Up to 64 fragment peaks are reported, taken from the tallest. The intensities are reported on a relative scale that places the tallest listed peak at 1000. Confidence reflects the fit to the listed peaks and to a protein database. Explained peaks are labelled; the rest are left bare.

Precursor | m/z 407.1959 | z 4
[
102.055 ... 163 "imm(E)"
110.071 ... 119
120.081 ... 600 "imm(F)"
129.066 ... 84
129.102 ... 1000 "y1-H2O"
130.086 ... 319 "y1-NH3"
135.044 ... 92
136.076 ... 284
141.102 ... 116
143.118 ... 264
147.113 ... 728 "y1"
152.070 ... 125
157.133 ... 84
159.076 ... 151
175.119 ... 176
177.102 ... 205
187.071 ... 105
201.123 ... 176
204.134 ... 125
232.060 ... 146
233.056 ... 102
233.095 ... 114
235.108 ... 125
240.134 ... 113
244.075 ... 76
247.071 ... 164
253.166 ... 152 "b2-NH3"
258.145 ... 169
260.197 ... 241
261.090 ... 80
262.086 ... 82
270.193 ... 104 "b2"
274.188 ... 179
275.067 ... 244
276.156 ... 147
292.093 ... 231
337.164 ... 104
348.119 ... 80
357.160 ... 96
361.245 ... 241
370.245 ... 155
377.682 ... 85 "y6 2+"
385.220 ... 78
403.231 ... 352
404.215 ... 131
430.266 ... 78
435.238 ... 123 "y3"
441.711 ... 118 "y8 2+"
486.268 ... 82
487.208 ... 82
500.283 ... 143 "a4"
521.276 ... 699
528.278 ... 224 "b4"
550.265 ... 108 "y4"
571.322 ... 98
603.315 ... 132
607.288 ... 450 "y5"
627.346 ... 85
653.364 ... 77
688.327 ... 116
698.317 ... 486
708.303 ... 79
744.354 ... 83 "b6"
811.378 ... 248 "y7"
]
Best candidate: LREETN[Deamidated]AGFGDC[Carbamidomethyl]KK, confident
Elemental formula: C67H108N20O25S
Calculated monoisotopic mass: 1624.7515 Da
Backbone bonds with an ion: 9 of 13
Order taken from the database: L1-R2, T5-N6, C12-K13

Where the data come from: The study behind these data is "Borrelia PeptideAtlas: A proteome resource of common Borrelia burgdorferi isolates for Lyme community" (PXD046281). The sample was obtained from Borreliella burgdorferi. Sample details: run type: fraction series; strain: B31-5A4; extract: total proteome, high pH reversed-phase fractionation; fraction: fraction 10.